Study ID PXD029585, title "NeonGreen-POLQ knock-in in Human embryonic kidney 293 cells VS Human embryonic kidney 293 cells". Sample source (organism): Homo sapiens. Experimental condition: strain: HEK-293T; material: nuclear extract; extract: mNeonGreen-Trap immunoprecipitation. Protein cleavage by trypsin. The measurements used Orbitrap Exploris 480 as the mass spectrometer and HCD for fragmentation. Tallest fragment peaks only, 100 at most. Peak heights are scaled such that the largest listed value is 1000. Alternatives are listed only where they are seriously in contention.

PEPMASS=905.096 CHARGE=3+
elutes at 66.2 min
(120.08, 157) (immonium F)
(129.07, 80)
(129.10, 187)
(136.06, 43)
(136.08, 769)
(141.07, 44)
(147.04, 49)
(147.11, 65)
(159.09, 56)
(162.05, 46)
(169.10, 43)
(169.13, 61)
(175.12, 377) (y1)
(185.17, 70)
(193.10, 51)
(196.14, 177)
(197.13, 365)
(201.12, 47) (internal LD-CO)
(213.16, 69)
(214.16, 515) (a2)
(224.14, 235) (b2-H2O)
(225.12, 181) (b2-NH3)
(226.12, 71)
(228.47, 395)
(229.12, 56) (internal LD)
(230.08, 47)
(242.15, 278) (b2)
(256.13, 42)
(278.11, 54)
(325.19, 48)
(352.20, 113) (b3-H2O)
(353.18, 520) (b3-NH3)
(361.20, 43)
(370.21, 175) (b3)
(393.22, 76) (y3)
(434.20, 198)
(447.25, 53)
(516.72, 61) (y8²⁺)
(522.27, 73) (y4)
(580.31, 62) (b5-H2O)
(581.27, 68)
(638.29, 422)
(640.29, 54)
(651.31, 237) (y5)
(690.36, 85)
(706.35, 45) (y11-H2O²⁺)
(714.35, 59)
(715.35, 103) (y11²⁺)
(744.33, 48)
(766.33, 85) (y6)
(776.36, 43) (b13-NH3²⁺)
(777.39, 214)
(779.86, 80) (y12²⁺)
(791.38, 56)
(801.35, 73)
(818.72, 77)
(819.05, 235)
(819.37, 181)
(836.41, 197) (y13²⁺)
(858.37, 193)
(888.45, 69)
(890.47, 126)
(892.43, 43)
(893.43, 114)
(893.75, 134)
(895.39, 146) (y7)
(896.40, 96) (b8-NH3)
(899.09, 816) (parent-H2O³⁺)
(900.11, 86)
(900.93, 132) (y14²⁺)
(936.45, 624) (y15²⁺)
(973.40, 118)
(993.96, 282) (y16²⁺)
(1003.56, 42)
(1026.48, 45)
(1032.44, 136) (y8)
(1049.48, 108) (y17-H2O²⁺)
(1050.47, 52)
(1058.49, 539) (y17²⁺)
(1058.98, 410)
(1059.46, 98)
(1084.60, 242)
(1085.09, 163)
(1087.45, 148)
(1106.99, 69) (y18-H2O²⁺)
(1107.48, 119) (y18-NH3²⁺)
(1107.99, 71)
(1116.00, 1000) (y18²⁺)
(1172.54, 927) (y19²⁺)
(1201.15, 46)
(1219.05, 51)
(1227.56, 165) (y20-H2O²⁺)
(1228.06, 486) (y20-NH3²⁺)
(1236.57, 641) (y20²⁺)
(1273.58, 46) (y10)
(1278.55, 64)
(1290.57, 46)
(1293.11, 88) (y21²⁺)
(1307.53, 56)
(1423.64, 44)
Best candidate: QLQLDEDAELERQLHEDEEFAR, 99%
PTMs: none; Cleavages seen: 19 of 21